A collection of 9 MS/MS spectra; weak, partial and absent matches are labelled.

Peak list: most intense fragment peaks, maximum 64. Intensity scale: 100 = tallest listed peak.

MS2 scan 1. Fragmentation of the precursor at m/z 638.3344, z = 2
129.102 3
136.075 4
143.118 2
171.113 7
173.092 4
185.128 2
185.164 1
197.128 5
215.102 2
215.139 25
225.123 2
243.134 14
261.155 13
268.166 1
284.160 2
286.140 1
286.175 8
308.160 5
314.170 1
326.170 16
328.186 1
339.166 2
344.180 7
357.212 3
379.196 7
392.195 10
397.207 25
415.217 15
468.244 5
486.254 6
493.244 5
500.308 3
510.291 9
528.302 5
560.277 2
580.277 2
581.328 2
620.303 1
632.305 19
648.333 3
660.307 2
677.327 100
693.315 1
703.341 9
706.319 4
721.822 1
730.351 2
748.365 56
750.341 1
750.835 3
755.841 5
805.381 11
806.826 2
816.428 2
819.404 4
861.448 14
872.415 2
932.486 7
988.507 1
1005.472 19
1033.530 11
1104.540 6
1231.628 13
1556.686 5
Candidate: LETLAAQEAAMK, 0.90
Error: +0.2 ppm
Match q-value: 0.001
From protein: Androglobin (ADGB, Q8N7X0)
Order not shown by the fragments: L1-E2, Q7-K12
Peak identities: 129.102 y1-18 | 185.128 internal LA | 215.139 a2 | 225.123 b2-18 | 243.134 b2 | 268.166 internal TLA-18 | 286.175 internal TLA | 326.170 b3-18 | 339.166 y6(2+) | 344.180 b3 | 357.212 internal TLAA | 415.217 internal ETLA | 500.308 a5 | 510.291 b5-18 | 528.302 b5 | 581.328 b6-18 | 660.307 y6-17 | 677.327 y6 | 730.351 y7-18 | 748.365 y7 | 819.404 y8 | 932.486 y9 | 1033.530 y10

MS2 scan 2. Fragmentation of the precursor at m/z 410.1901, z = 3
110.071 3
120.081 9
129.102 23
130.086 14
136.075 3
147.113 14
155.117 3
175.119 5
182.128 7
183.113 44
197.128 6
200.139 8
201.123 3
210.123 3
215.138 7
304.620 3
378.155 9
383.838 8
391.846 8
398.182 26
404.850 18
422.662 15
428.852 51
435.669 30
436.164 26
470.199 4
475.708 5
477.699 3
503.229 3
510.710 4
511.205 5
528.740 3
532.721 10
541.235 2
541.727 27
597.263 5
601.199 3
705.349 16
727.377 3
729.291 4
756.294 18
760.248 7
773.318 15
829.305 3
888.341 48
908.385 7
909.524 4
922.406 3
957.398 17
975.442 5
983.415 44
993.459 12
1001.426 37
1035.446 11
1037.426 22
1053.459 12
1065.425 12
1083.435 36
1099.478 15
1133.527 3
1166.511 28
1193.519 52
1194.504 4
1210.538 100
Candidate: QVLDNLTMEK with a calcium ion in place of two protons (+37.947 Da) (unlocalised), 0.40
Peak identities: 129.102 y1-18 | 130.086 y1-17 | 147.113 y1 | 200.139 a2 | 210.123 b2-18 | 378.155 y6-18(2+) | 435.669 y7-18(2+) | 436.164 y7-17(2+) | 756.294 y6-17 | 773.318 y6 | 888.341 y7 | 983.415 y8-18 | 1001.426 y8 | 1065.425 b9-17

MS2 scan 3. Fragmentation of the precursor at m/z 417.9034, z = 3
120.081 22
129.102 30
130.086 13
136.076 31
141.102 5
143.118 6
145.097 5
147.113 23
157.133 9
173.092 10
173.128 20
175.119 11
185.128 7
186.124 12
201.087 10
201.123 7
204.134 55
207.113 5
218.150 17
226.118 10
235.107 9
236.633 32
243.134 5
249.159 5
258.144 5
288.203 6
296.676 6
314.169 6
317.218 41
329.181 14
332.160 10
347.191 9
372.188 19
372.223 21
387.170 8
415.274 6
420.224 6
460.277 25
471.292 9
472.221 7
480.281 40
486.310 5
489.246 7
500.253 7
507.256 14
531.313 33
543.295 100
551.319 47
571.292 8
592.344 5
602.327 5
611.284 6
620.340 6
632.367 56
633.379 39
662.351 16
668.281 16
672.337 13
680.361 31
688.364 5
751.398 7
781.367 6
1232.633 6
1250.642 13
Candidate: [+57.0215]-YKASITALEAK, 0.65; else YK[+57.0215]ASITALEAK, 0.05
Positional isomers that this scan does not fully resolve.
Peak identities for the leading candidate: 129.102 y1-18 | 130.086 y1-17 | 136.076 imm Y | 147.113 y1 | 201.123 y2-17 | 218.150 y2 | 314.169 internal ALE | 329.181 y3-18 | 332.160 b2-17 | 347.191 y3 | 420.224 b3 | 460.277 y4 | 489.246 b4-18 | 507.256 b4 | 531.313 y5 | 592.344 a5 | 602.327 b5-18 | 620.340 b5 | 632.367 y6

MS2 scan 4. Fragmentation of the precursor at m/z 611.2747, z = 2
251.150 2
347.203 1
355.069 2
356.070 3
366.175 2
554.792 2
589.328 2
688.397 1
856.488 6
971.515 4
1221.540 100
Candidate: M[+15.9949]D[-18.0106]DSSVLEATR, 0.10; else M[+15.9949]DD[-18.0106]SSVLEATR, 0.10; else M[+15.9949]DDSS[-18.0106]VLEATR, 0.05; else M[+15.9949]DDS[-18.0106]SVLEATR, 0.05
Positional isomers that this scan does not fully resolve.
Peak identities for the leading candidate: 347.203 y3 | 589.328 y5 | 688.397 y6 | 1221.540 p

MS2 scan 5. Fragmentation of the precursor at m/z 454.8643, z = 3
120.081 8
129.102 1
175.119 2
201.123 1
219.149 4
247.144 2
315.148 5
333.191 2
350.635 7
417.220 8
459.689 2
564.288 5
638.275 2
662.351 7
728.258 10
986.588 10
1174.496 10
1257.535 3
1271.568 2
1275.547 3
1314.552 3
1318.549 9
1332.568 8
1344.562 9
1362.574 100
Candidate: STC[+57.0215]VLEAFGNAR and a calcium ion in place of two protons (+37.947 Da), position not fixed by the fragments, 0.90
From protein: Unconventional myosin-Ig (MYO1G, B0I1T2)
Peak identities: 120.081 imm F | 175.119 y1 | 417.220 y4 | 564.288 y5 | 638.275 y11(2+) | 728.258 b6 | 1174.496 y10 | 1257.535 y11-18 | 1275.547 y11 | 1362.574 p

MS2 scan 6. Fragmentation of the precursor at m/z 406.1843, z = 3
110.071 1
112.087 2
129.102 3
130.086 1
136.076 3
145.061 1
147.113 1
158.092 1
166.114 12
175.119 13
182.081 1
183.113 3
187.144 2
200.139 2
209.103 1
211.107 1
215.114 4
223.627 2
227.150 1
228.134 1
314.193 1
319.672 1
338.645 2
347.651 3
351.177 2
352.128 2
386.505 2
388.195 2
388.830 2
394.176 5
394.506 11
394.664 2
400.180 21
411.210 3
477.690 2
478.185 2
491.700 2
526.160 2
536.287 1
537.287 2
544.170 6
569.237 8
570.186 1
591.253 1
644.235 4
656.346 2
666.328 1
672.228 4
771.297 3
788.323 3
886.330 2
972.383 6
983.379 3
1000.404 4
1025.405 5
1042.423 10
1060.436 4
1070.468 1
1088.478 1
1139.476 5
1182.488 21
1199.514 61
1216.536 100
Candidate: QVNYEVDRR plus a calcium ion in place of two protons (+37.947 Da), site not determined, 0.90
From protein: Acetyl-CoA carboxylase 1 (ACACA, Q13085)
Peak identities: 112.087 imm R-17 | 136.076 imm Y | 158.092 y1-17 | 166.114 y2(2+) | 175.119 y1 | 200.139 a2 | 211.107 b2-17 | 215.114 y3-17(2+) | 223.627 y3(2+) | 228.134 b2 | 314.193 y2-17 | 347.651 y5-18(2+) | 400.180 p-18(3+) | 544.170 internal VNYE[+37.9469] | 644.235 a5 | 672.228 b5 | 771.297 b6 | 886.330 b7 | 972.383 y7-17 | 1025.405 b8-17 | 1042.423 b8 | 1070.468 y8-18 | 1088.478 y8 | 1216.536 p

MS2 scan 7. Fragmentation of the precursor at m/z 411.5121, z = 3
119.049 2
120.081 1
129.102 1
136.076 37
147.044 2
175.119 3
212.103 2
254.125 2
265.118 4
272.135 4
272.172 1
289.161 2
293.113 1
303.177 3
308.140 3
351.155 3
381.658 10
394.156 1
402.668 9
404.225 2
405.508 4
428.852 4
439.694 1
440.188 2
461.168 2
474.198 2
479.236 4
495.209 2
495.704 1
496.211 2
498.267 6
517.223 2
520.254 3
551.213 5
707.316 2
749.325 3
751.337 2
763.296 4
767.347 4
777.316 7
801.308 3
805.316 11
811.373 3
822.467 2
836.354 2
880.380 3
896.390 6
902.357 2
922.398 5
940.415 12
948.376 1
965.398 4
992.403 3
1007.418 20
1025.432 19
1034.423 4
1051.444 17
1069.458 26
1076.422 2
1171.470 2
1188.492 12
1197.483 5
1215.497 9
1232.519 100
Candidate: YEELQQTAGR, carrying a calcium ion in place of two protons (+37.947 Da) at an undetermined site, 0.90
From protein: Keratin, type II cytoskeletal 5 (KRT5, P13647)
Peak identities: 136.076 imm Y | 175.119 y1 | 265.118 a2 | 293.113 b2 | 303.177 y3 | 404.225 y4 | 405.508 p-18(3+) | 922.398 y8-18 | 940.415 y8 | 1051.444 y9-18 | 1069.458 y9 | 1232.519 p

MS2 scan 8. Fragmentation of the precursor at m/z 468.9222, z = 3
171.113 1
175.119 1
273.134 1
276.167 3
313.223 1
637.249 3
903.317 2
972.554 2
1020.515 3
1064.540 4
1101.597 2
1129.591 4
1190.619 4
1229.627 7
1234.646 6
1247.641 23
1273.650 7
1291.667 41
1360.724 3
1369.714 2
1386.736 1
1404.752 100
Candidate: LGGIPVGVVAVETR plus a calcium ion in place of two protons (+37.947 Da), site not determined, 0.40
Peak identities: 171.113 b2 | 175.119 y1 | 276.167 y2 | 1064.540 y10 | 1101.597 a12 | 1129.591 b12 | 1234.646 y12 | 1273.650 y13-18 | 1291.667 y13 | 1404.752 p

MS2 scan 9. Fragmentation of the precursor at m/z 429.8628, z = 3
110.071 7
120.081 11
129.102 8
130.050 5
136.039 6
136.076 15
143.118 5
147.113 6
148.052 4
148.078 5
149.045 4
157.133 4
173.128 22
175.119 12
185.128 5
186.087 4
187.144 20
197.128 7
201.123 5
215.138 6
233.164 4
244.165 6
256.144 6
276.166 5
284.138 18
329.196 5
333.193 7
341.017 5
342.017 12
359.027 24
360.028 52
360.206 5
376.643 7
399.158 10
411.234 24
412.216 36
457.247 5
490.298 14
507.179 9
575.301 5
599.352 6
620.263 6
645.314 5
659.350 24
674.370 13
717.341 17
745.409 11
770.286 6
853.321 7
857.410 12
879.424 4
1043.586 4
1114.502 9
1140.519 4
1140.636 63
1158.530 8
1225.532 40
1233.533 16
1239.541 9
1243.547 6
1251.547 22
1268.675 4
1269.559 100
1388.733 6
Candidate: ETAELSETLTR and a calcium ion in place of two protons (+37.947 Da), position not fixed by the fragments, 0.40
Peak identities: 175.119 y1 | 276.166 y2 | 490.298 y4 | 857.410 y7 | 1140.519 y10-18 | 1158.530 y10

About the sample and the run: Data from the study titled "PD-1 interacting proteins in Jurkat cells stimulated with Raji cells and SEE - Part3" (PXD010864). Source species: Homo sapiens. Affinity purification-mass spectrometry of Twin-Strep-tagged PD-1 expressed in Jurkat T cells to define the PD-1 interactome after contact with Raji B cells, with or without PD-L1 and the superantigen SEE. Cells were lysed before or 2 and 5 min after contact, with untagged PD-1 Jurkat cells as specificity controls, in three biological replicates. The runs here are peak lists from data-dependent runs used for spectral library building. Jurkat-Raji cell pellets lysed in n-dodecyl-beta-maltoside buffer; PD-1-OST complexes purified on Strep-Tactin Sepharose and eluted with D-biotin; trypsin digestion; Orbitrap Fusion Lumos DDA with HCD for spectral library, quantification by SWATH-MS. Digestion protease: trypsin. The peptides were measured on Orbitrap Fusion Lumos. Fragments with a clear isotope pattern were recalculated as singly charged ions.